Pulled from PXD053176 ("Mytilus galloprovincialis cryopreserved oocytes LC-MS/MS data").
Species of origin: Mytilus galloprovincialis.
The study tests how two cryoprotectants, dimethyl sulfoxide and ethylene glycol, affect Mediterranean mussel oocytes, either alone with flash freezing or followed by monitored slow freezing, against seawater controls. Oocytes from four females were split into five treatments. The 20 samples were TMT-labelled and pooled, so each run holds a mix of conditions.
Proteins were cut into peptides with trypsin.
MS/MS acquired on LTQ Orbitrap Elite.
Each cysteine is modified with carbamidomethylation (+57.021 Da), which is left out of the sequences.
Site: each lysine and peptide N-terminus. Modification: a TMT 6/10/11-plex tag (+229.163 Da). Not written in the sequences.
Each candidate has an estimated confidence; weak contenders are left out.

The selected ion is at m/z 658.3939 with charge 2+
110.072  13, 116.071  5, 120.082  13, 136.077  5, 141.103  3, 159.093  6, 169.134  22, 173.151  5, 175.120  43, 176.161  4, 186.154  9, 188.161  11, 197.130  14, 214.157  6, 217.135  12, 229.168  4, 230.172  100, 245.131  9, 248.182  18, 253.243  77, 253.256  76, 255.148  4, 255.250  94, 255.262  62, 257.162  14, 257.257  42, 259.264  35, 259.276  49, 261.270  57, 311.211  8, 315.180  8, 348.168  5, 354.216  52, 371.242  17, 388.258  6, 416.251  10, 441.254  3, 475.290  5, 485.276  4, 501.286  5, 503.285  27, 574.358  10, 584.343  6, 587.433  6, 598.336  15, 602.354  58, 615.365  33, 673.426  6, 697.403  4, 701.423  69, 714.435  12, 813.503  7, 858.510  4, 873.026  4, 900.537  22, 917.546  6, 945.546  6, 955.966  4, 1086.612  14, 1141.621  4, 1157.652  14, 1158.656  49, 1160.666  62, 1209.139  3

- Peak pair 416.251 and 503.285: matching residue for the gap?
  They sit 87.034 apart, and that matches serine (S) (residue mass 87.032).

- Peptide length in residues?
  9 amino acid residues.

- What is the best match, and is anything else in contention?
  WSVVPFPVR (firm)

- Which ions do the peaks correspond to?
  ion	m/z
immonium F	120.082
immonium W	159.093
y1	175.120
whole tag	230.172
y2-NH3	257.162
y3-NH3	354.216
y3	371.242
a1	388.258
b1	416.251
int VPFP	441.254
a2	475.290
b2-H2O	485.276
y4-NH3	501.286
b2	503.285
a3	574.358
b3-H2O	584.343
y5-NH3	598.336
b3	602.354
y5	615.365
a4	673.426
y6-NH3	697.403
b4	701.423
y6	714.435
y7	813.503
y8	900.537
a6	917.546
b6	945.546

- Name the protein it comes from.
  Small subunit ribosomal protein S35 (MGAL_10B045597, A0A8B6HDS1), residues 310 to 318; it is shared, with other genes numbering 1.

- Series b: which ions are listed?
  b1, b2, b3, b4 and b6.